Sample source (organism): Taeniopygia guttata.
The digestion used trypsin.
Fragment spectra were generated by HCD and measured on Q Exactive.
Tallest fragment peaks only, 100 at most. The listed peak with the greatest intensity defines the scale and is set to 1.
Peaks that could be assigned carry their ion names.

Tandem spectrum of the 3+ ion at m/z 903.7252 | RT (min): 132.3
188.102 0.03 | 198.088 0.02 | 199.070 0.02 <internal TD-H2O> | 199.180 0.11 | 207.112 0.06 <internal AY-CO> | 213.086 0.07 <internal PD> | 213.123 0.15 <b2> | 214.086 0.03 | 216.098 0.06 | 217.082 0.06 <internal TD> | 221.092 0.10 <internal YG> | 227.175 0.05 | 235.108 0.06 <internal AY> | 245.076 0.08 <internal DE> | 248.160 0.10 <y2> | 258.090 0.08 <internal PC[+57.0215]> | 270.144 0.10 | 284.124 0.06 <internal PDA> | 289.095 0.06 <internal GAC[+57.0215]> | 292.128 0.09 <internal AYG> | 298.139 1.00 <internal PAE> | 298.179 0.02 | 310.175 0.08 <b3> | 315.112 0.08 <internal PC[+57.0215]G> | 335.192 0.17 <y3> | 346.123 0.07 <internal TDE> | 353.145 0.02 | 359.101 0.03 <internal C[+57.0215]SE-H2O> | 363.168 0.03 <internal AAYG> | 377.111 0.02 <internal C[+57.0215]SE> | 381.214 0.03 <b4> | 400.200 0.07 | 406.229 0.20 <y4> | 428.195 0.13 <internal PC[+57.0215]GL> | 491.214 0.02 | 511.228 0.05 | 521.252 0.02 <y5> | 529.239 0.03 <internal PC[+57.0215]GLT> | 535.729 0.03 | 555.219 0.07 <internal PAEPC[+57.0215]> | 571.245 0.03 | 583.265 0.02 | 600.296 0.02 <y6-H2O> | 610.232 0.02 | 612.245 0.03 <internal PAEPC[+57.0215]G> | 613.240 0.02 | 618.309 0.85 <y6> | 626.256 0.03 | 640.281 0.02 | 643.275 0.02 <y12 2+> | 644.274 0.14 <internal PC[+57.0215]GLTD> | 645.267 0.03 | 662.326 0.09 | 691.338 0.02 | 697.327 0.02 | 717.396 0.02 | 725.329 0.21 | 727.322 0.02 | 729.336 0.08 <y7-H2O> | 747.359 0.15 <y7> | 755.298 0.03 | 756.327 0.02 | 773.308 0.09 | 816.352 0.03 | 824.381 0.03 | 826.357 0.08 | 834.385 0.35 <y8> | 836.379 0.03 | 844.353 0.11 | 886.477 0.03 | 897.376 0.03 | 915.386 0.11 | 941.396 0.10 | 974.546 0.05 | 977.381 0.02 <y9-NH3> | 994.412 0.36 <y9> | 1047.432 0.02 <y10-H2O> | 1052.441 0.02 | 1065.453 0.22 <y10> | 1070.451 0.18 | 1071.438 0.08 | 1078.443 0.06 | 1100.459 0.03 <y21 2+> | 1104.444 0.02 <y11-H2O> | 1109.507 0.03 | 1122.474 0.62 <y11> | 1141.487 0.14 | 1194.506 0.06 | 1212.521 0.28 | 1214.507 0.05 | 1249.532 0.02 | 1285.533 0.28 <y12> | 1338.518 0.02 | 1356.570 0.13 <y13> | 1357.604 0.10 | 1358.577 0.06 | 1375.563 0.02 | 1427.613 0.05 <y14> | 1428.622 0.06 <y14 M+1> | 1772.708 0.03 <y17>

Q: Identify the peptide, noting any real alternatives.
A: [+42.0106]-AVPAEPC[+57.0215]GLTDEAAYGAC[+57.0215]SEPDASTK
Probability correct: 99%

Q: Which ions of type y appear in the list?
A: y2, y3, y4, y5, y6, y7, y8, y9, y10, y11, y12, y13, y14, y17 and y21.

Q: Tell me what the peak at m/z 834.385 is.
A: What appears at m/z 834.385 is y8, namely the last 8 residues (SEPDASTK), charge 1+.

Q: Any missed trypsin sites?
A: None were missed.

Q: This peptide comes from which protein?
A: Lactoylglutathione lyase (GLO1, A0A674GFC7), residues 2 to 27.